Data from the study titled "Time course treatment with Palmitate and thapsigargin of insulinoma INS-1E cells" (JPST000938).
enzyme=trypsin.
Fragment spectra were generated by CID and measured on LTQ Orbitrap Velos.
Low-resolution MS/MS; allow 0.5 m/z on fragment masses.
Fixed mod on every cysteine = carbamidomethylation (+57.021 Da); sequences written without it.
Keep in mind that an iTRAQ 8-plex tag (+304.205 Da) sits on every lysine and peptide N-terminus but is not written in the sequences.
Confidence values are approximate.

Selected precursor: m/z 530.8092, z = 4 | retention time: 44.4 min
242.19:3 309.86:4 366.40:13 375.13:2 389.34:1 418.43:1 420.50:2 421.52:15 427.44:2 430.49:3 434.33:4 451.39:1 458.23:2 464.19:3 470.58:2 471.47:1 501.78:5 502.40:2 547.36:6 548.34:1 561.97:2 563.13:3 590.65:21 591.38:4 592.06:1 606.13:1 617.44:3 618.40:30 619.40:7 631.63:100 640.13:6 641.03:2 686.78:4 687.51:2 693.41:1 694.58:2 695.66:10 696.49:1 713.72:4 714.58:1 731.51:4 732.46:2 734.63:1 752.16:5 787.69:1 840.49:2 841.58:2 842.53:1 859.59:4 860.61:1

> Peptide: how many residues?
A total of 13 residues.

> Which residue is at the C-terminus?
R, arginine.

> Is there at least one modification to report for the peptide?
No, nothing to report.

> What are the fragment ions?
631.63 = y_8^2; 618.40 = b_3; 421.52 = y_8^3; 366.40 = b_4^2 or y_6^2; 695.66 = y_9^2; 619.40 = b_3 13C; 547.36 = b_2; 752.16 = y_10^2; 859.59 = b_5; 434.33 = b_1; 731.51 = b_4; 617.44 = y_5; 860.61 = b_5 13C; 548.34 = b_2 13C

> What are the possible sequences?
ELALQPKDDIVDR
Conf.: 99%

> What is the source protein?
Glycine--tRNA ligase (Gars1, Q5I0G4, Rattus norvegicus), residues 98 to 110.

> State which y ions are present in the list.
y5, y8, y9 and y10.

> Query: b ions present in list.
b1, b2, b3, b4 and b5.